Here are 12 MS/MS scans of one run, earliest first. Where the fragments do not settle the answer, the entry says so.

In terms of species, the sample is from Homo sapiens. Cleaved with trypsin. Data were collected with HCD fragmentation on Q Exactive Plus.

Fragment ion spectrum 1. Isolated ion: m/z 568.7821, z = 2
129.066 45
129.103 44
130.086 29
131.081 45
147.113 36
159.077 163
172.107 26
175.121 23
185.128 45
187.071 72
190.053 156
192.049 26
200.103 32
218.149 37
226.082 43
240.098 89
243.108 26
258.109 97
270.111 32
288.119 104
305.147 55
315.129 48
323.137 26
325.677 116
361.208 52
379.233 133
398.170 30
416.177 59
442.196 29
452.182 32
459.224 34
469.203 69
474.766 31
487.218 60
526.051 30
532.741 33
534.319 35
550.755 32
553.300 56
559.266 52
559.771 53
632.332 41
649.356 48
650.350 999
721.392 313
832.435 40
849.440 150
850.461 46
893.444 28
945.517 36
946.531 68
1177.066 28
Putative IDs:
  TGEQAPSSPPR[Label:13C(6)15N(4)]	99%
Organism: Homo sapiens
Residues the ladder does not order: T1-G2
Explained peaks: [(650.350, "y6"), (721.392, "y7"), (159.077, "b2"), (849.440, "y8"), (379.233, "y3"), (325.677, "y6(2+)"), (288.119, "b3"), (258.109, "EQ internal"), (240.098, "EQ-H2O internal"), (187.071, "GE internal"), (469.203, "b5-H2O"), (487.218, "b5"), (416.177, "b4"), (553.300, "y5"), (559.771, "p-H2O(2+)"), (315.129, "GEQ internal"), (185.128, "y1"), (131.081, "a2"), (632.332, "y6-H2O"), (832.435, "y8-NH3"), (200.103, "QA internal"), (270.111, "b3-H2O"), (398.170, "b4-H2O"), (172.107, "QA-CO internal")]

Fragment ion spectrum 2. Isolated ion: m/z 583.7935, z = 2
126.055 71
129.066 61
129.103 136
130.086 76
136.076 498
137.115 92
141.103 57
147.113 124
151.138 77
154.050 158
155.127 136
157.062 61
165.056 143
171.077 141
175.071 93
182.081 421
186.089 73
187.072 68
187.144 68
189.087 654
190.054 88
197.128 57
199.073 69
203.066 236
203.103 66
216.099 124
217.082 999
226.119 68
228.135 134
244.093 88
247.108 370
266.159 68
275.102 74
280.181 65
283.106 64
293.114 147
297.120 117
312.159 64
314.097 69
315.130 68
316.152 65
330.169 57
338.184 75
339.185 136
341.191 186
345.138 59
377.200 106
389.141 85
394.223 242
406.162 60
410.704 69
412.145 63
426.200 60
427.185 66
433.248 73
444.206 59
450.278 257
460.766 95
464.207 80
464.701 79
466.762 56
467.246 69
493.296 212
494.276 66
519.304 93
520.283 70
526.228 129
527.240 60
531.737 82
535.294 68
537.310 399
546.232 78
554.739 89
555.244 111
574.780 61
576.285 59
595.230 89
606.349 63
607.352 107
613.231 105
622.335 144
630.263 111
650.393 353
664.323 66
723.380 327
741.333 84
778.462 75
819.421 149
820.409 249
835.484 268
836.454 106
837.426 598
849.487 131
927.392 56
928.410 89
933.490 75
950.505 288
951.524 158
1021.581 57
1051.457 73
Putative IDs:
  SEINTEVNEK[Label:2H(4)]	99%
Organism: Homo sapiens
Residues the ladder does not order: S1-E2
Explained peaks: [(217.082, "b2"), (189.087, "a2"), (837.426, "y7"), (723.380, "y6"), (950.505, "y8"), (820.409, "y7-NH3"), (394.223, "y3"), (493.296, "y4"), (819.421, "y7-H2O"), (622.335, "y5"), (377.200, "y3-NH3"), (151.138, "y1"), (933.490, "y8-NH3"), (410.704, "y7-NH3(2+)"), (199.073, "b2-H2O"), (467.246, "y8-NH3(2+)"), (427.185, "b4-NH3"), (280.181, "y2"), (312.159, "b3-H2O"), (527.240, "b5-H2O"), (426.200, "b4-H2O"), (345.138, "NTE internal"), (444.206, "b4"), (330.169, "b3")]

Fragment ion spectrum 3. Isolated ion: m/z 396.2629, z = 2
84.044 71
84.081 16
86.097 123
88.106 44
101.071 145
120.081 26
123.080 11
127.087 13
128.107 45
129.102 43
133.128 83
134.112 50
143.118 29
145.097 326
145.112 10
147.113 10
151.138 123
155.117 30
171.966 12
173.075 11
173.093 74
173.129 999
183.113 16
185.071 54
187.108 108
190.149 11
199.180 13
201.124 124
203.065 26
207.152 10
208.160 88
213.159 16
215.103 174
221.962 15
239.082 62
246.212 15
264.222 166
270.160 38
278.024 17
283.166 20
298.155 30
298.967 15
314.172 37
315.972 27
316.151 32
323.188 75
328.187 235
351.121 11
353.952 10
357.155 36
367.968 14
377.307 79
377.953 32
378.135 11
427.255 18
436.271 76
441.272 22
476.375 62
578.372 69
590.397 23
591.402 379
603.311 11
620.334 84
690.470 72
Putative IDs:
  TVDVLLK[Label:2H(4)]	99%
Organism: Homo sapiens
Residues the ladder does not order: none
Explained peaks: [(173.129, "a2"), (591.402, "y5"), (328.187, "DVL internal"), (215.103, "VD internal"), (264.222, "y2"), (201.124, "b2"), (86.097, "imm(L/I)"), (151.138, "y1"), (187.108, "VD-CO internal"), (133.128, "y1-H2O"), (377.307, "y3"), (690.470, "y6"), (476.375, "y4"), (134.112, "y1-NH3"), (314.172, "VDV internal"), (316.151, "b3"), (441.272, "DVLL internal"), (427.255, "VDVL internal"), (213.159, "VL internal"), (183.113, "b2-H2O"), (246.212, "y2-H2O")]

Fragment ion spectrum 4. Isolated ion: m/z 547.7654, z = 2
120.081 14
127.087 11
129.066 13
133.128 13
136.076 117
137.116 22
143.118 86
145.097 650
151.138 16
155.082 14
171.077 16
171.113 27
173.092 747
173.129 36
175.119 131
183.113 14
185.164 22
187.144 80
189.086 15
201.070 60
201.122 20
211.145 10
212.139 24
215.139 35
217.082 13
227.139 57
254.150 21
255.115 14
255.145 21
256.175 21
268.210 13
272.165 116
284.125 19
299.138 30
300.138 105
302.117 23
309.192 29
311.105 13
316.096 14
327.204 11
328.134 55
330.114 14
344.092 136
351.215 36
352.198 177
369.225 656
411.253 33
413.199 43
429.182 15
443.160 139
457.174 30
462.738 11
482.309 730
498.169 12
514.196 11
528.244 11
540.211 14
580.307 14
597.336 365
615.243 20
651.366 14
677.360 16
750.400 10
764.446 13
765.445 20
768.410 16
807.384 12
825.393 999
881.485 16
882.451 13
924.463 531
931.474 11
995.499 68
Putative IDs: unknown

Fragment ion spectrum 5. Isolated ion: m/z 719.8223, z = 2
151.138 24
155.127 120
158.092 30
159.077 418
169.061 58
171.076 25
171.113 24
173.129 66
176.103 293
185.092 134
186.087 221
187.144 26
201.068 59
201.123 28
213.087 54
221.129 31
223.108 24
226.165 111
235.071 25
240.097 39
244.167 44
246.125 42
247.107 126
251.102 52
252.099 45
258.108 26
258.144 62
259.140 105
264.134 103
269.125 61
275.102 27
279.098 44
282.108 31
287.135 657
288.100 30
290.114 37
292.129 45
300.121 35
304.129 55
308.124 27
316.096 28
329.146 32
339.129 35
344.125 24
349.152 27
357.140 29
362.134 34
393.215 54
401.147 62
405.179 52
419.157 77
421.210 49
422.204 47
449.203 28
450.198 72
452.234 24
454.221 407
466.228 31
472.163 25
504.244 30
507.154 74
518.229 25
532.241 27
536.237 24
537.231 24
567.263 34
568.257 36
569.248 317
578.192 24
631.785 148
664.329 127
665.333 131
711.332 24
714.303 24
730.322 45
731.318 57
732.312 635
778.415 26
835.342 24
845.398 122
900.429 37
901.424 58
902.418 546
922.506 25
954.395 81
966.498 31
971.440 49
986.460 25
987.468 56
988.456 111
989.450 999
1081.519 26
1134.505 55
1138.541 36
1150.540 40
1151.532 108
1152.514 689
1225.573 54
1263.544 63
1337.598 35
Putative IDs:
  TGQYSGIYDC[+125.0477]AK[+8.0142]	90%
Organism: Homo sapiens
Explained peaks: [(989.450, "y8"), (1152.514, "y9"), (287.135, "b3"), (732.312, "y5"), (902.418, "y7"), (159.077, "b2"), (454.221, "y3"), (569.248, "y4"), (186.087, "GQ internal"), (631.785, "y10-H2O(2+)"), (845.398, "y6"), (155.127, "y1"), (226.165, "y2"), (259.140, "a3"), (264.134, "QY-CO internal"), (507.154, "YDC[+125.0477] internal"), (450.198, "b4"), (1263.544, "y10-NH3"), (258.144, "SGI internal"), (269.125, "b3-H2O"), (1134.505, "y9-H2O"), (251.102, "YS internal"), (421.210, "YSGI internal"), (971.440, "y8-H2O"), (422.204, "a4"), (292.129, "QY internal"), (279.098, "YD internal"), (290.114, "YSG-H2O internal"), (1337.598, "y11"), (158.092, "GQ-CO internal"), (449.203, "GIYD internal"), (349.152, "GQY internal"), (308.124, "YSG internal"), (171.113, "GI internal"), (537.231, "b5"), (578.192, "YDC[+125.0477]A internal"), (223.108, "YS-CO internal"), (714.303, "y5-H2O")]

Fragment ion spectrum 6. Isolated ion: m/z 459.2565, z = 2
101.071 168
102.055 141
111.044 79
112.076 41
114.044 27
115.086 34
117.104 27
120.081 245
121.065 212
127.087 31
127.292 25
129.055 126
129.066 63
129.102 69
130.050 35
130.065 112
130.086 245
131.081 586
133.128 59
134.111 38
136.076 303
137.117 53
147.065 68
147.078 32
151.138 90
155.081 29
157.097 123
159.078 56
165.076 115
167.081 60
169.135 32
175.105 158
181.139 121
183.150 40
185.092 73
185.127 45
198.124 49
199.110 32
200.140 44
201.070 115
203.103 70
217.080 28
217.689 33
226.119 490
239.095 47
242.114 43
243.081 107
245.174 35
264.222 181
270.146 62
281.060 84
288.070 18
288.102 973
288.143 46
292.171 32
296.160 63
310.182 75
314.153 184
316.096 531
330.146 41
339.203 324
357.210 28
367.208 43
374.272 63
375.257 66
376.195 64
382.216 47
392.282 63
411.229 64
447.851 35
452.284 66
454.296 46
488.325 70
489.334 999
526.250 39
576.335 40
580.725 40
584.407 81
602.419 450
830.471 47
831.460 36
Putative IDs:
  SC[+125.0477]LPQIK[+4.0251]	90%
Organism: Homo sapiens
Explained peaks: [(489.334, "y4"), (288.102, "a2"), (316.096, "b2"), (602.419, "y5"), (339.203, "LPQ internal"), (264.222, "y2"), (101.071, "imm(Q)"), (151.138, "y1"), (452.284, "LPQI internal"), (375.257, "y3-NH3"), (392.282, "y3"), (374.272, "y3-H2O"), (133.128, "y1-H2O"), (830.471, "y6"), (134.111, "y1-NH3"), (245.174, "y4(2+)")]

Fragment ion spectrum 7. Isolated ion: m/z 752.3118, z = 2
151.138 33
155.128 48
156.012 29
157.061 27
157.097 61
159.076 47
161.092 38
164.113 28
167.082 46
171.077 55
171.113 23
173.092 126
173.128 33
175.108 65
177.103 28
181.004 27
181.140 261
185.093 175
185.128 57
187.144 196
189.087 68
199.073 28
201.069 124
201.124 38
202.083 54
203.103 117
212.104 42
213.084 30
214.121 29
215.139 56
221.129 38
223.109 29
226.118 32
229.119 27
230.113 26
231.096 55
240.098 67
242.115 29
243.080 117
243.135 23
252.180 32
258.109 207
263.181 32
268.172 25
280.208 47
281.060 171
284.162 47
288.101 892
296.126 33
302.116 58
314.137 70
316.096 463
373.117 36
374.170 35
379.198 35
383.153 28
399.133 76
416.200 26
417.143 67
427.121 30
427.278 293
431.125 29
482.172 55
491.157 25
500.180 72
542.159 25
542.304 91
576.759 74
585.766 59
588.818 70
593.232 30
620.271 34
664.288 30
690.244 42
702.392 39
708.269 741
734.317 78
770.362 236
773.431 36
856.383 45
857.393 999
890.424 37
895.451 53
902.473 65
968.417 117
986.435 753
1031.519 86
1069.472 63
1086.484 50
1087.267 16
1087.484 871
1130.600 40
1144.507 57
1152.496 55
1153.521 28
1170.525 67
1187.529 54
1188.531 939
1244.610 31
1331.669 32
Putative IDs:
  SC[+125.0477]TTESC[+125.0477]DFVR[+6.0201]	90%
Organism: Homo sapiens
Explained peaks: [(857.393, "y6"), (1188.531, "y9"), (288.101, "a2"), (1087.484, "y8"), (986.435, "y7"), (316.096, "b2"), (427.278, "y3"), (181.140, "y1"), (770.362, "y5"), (185.093, "TT-H2O internal"), (203.103, "TT internal"), (968.417, "y7-H2O"), (542.304, "y4"), (399.133, "b3-H2O"), (500.180, "b4-H2O"), (417.143, "b3"), (1170.525, "y9-H2O"), (175.108, "TT-CO internal"), (1069.472, "y8-H2O"), (585.766, "y9-H2O(2+)"), (231.096, "TE internal"), (280.208, "y2"), (263.181, "y2-NH3"), (431.125, "SC[+125.0477]D internal"), (164.113, "y1-NH3"), (491.157, "C[+125.0477]DF internal")]

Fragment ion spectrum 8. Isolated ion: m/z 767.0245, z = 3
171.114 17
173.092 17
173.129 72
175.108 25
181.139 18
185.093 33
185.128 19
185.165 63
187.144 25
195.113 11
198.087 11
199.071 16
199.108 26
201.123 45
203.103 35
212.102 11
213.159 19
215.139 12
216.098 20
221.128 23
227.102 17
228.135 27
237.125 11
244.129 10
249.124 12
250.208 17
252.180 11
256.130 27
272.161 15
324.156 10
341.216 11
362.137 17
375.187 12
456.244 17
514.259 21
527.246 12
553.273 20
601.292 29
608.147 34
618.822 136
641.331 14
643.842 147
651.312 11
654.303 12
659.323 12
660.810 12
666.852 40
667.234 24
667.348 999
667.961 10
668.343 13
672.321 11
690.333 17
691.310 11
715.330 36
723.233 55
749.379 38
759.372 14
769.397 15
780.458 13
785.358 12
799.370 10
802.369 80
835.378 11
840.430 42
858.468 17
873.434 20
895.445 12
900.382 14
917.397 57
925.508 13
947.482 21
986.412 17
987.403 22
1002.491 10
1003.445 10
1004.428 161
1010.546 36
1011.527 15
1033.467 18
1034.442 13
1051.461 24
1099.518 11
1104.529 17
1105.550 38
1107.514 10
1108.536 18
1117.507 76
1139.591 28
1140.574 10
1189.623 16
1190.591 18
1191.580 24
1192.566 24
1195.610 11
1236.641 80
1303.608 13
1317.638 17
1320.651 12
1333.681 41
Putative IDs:
  TTATVDTYESLLSDSNSNQSR[Label:13C(6)15N(4)]	99%
Organism: Homo sapiens
Residues the ladder does not order: A3-T4, V5-T7, Y8-E9, S10-L11, N18-Q19
Explained peaks: [(1004.428, "y9"), (802.369, "y7"), (1117.507, "y10"), (917.397, "y8"), (715.330, "y6"), (203.103, "b2"), (185.093, "b2-H2O"), (601.292, "y5"), (256.130, "b3-H2O"), (175.108, "a2"), (1051.461, "b10-H2O"), (987.403, "y9-NH3"), (514.259, "y4"), (185.128, "y1"), (986.412, "y9-H2O"), (456.244, "b5-H2O"), (690.333, "b7"), (1317.638, "y12"), (272.161, "y2"), (900.382, "y8-NH3"), (659.323, "y12(2+)"), (249.124, "y4-NH3(2+)"), (375.187, "b4"), (672.321, "b7-H2O"), (1099.518, "y20(2+)"), (835.378, "b8-H2O")]

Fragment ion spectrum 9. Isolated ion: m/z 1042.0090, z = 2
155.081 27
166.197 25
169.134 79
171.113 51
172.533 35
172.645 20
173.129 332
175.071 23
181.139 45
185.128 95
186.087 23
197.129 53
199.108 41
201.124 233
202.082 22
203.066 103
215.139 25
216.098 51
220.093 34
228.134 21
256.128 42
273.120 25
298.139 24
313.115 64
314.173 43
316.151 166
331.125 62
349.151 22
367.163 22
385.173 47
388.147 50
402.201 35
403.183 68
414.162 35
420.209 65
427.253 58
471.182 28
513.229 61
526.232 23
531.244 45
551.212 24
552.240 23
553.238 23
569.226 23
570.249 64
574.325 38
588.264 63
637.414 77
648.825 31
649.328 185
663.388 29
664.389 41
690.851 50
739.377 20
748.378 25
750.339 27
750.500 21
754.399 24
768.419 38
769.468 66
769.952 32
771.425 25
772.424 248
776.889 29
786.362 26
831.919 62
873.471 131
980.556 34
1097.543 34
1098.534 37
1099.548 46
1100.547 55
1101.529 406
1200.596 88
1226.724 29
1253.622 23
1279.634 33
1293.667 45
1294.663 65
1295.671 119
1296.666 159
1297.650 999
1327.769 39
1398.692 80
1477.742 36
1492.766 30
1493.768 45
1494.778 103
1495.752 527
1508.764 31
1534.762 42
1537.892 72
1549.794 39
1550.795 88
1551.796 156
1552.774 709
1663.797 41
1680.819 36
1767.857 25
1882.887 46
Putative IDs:
  TVDSQGPTPVC[+125.0477]TPTFLER[+10.0083]	90%
Organism: Homo sapiens
Explained peaks: [(1297.650, "y10"), (1552.774, "y13"), (1495.752, "y12"), (1101.529, "y8"), (173.129, "a2"), (772.424, "y6"), (201.124, "b2"), (649.328, "y10(2+)"), (316.151, "b3"), (873.471, "y7"), (203.066, "DS internal"), (185.128, "y1"), (1200.596, "y9"), (1398.692, "y11"), (169.134, "PV-CO internal"), (403.183, "b4"), (570.249, "b6-H2O"), (313.115, "DSQ-H2O internal"), (588.264, "b6"), (831.919, "y14-H2O(2+)"), (331.125, "DSQ internal"), (513.229, "b5-H2O"), (427.253, "y3"), (197.129, "PV internal"), (216.098, "SQ internal"), (171.113, "PT-CO internal"), (388.147, "DSQG internal"), (690.851, "y11-H2O(2+)"), (385.173, "b4-H2O"), (1882.887, "y16"), (531.244, "b5"), (314.173, "y2"), (256.128, "GPT internal"), (1534.762, "y13-H2O"), (1663.797, "y14-NH3"), (199.108, "PT internal"), (574.325, "y4"), (1477.742, "y12-H2O"), (1680.819, "y14"), (1279.634, "y10-H2O"), (776.889, "y13(2+)"), (155.081, "GP internal"), (786.362, "b8"), (1767.857, "y15"), (748.378, "y12(2+)"), (273.120, "SQG internal"), (298.139, "b3-H2O"), (175.071, "DS-CO internal"), (186.087, "QG internal"), (526.232, "TPVC[+125.0477] internal"), (739.377, "y12-H2O(2+)")]

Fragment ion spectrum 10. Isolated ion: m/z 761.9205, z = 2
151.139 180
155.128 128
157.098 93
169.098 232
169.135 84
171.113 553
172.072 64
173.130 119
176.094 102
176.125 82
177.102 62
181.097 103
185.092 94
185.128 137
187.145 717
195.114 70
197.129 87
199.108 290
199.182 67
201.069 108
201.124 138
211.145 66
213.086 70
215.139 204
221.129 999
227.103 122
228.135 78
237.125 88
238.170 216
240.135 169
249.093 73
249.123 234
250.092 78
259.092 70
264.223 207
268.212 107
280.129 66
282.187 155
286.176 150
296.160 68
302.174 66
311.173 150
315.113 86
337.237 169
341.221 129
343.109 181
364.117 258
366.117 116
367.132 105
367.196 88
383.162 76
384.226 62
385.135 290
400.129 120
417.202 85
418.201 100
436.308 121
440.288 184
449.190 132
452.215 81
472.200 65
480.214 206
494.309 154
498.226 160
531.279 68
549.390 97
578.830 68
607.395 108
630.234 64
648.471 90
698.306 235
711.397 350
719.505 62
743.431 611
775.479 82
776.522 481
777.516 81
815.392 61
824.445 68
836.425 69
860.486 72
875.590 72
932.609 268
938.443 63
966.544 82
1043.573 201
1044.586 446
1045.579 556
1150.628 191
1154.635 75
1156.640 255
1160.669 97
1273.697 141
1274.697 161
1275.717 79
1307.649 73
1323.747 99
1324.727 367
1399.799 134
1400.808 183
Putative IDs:
  TFNC[+125.0477]GVGAVLVVSK[+4.0251]	90%
Organism: Homo sapiens
Explained peaks: [(221.129, "a2"), (776.522, "y8"), (711.397, "y13(2+)"), (932.609, "y10"), (249.123, "b2"), (238.170, "y2"), (151.139, "y1"), (337.237, "y3"), (1274.697, "y12"), (286.176, "VVS internal"), (341.221, "GAVL internal"), (436.308, "y4"), (400.129, "NC[+125.0477]G internal"), (549.390, "y5"), (1160.669, "y11"), (648.471, "y6"), (228.135, "VGA internal"), (875.590, "y9"), (630.234, "b5-H2O"), (719.505, "y7")]

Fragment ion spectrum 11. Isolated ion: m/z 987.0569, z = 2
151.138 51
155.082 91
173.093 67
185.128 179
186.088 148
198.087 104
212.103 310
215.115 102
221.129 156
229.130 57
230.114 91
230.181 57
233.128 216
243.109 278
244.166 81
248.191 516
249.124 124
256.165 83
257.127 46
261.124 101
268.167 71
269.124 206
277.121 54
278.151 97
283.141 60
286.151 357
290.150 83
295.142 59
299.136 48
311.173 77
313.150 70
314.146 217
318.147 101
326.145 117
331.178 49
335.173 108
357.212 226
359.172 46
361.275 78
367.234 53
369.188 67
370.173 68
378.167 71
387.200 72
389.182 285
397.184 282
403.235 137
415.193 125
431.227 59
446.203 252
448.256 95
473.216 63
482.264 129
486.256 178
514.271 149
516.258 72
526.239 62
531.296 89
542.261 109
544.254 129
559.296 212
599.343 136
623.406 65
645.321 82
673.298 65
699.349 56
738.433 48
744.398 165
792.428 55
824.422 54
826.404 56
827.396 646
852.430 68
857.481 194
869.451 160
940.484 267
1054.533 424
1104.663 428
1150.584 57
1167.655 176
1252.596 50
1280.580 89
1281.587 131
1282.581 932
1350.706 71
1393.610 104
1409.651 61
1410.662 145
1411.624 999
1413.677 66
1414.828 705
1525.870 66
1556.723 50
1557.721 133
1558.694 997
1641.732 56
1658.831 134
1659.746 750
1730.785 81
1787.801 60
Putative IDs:
  IGPYQPNVPVGIDYVIPK[Label:2H(4)]	99%
Organism: Homo sapiens
Residues the ladder does not order: I1-P3, P6-V8, P9-I12, Y14-V15
Explained peaks: [(1414.828, "y13"), (248.191, "y2"), (1104.663, "y10"), (869.451, "b8"), (403.235, "a4"), (542.261, "b5-NH3"), (361.275, "y3"), (1350.706, "b13"), (268.167, "b3"), (852.430, "b8-NH3"), (1525.870, "y14-NH3"), (623.406, "y5"), (431.227, "b4"), (230.181, "y2-H2O"), (151.138, "y1"), (738.433, "y6")]

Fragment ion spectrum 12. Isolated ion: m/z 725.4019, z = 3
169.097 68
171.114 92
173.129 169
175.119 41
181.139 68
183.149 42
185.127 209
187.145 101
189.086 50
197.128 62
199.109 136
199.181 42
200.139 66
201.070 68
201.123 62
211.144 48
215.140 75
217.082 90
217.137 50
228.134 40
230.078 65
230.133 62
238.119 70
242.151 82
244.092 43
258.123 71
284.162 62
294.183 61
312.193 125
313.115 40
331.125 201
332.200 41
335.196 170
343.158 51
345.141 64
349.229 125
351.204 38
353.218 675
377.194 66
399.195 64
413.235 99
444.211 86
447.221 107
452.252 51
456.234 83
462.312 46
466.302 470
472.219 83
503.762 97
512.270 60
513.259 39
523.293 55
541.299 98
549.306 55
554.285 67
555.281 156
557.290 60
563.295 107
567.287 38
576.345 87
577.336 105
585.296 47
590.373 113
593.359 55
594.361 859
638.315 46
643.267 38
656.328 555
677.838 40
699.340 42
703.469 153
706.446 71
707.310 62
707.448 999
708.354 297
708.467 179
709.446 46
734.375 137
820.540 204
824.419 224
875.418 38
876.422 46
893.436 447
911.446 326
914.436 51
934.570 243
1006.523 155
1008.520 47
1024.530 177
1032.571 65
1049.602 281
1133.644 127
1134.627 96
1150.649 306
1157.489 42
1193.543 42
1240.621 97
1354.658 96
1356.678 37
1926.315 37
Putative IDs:
  TPLTQDPASITDNLLQLPAR[Label:13C(6)15N(4)]	85%
Organism: Homo sapiens
Residues the ladder does not order: T1-P2, P7-A8, P18-A19
Explained peaks: [(707.448, "y6"), (594.361, "y5"), (353.218, "y3"), (656.328, "b6"), (466.302, "y4"), (893.436, "b9-H2O"), (911.446, "b9"), (1150.649, "y10"), (1049.602, "y9"), (934.570, "y8"), (824.419, "b8"), (185.127, "y1"), (820.540, "y7"), (331.125, "TDN internal"), (1024.530, "b10"), (173.129, "SI-CO internal"), (555.281, "PLTQD internal"), (1006.523, "b10-H2O"), (199.109, "b2"), (312.193, "b3"), (577.336, "y5-NH3"), (187.145, "LT-CO internal"), (413.235, "b4"), (541.299, "b5"), (1240.621, "b12"), (1354.658, "b13"), (171.114, "a2"), (217.082, "TD internal"), (444.211, "ITDN internal"), (242.151, "LQ internal"), (215.140, "LT internal"), (169.097, "PA internal"), (200.139, "NL-CO internal"), (230.078, "DN internal"), (1032.571, "y9-NH3"), (345.141, "TQD internal"), (201.123, "SI internal"), (197.128, "LT-H2O internal"), (294.183, "b3-H2O"), (523.293, "b5-H2O"), (189.086, "TD-CO internal"), (211.144, "PL internal"), (638.315, "b6-H2O"), (244.092, "QD internal"), (183.149, "PL-CO internal"), (228.134, "NL internal"), (313.115, "TDN-H2O internal")]